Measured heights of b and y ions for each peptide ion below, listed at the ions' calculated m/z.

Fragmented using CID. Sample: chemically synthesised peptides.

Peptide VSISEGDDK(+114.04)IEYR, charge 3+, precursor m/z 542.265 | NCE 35
187.108	50	b_2+
338.182	70	y_2+
387.224	20	b_4+
411.727	50	y_5++
467.225	110	y_3+
469.241	40	y_6++
516.266	20	b_5+
523.243	40	b_9++
526.754	10	y_7++
555.265	80	y_8++
580.309	90	y_4+
619.786	60	y_9++
644.307	20	b_11++
663.302	579	y_10++
688.315	20	b_7+
719.844	999	y_11++
763.360	270	y_12++
822.447	10	y_5+

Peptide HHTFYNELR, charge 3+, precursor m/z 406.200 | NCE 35
175.119	120	y_1+
188.590	30	b_3++
262.124	320	b_4++
266.148	170	y_4++
275.125	200	b_2+
288.203	410	y_2+
343.656	280	b_5++
347.680	440	y_5++
376.173	190	b_3+
400.677	50	b_6++
417.246	350	y_3+
421.214	110	y_6++
465.199	470	b_7++
471.738	50	y_7++
521.741	60	b_8++
523.241	659	b_4+
531.289	999	y_4+
540.267	20	y_8++
686.305	140	b_5+
694.352	519	y_5+
800.347	30	b_6+

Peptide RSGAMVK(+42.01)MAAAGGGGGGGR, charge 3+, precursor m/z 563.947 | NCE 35
175.119	20	y_1+
186.603	10	b_4++
232.140	10	y_2+
244.140	30	b_2+
287.638	30	y_8++
289.162	70	y_3+
301.162	10	b_3+
301.658	20	b_6++
323.157	20	y_9++
346.183	140	y_4+
358.675	70	y_10++
372.199	10	b_4+
386.710	50	b_7++
394.194	30	y_11++
403.205	210	y_5+
452.231	50	b_8++
459.714	30	y_12++
460.226	250	y_6+
487.749	150	b_9++
503.239	100	b_5+
517.248	500	y_7+
523.268	549	b_10++
544.767	839	y_13++
558.786	30	b_11++
574.269	999	y_8+
587.297	689	b_12++
594.301	20	y_14++
602.308	40	b_6+
615.808	430	b_13++
644.318	330	b_14++
645.306	230	y_9+
659.821	60	y_15++
672.829	350	b_15++
695.340	40	y_16++
701.340	110	b_16++
716.343	140	y_10+
723.851	80	y_17++
729.851	160	b_17++
758.361	130	b_18++
767.367	40	y_18++
772.413	140	b_7+
787.381	40	y_11+
903.454	20	b_8+
918.421	30	y_12+
974.491	30	b_9+

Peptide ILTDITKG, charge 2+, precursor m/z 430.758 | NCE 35
204.134	20	y_2+
227.175	340	b_2+
305.182	30	y_3+
317.674	10	y_6++
328.223	40	b_3+
393.242	150	b_7++
418.266	30	y_4+
443.250	20	b_4+
533.293	60	y_5+
556.334	30	b_5+
634.341	999	y_6+
657.382	40	b_6+
747.425	60	y_7+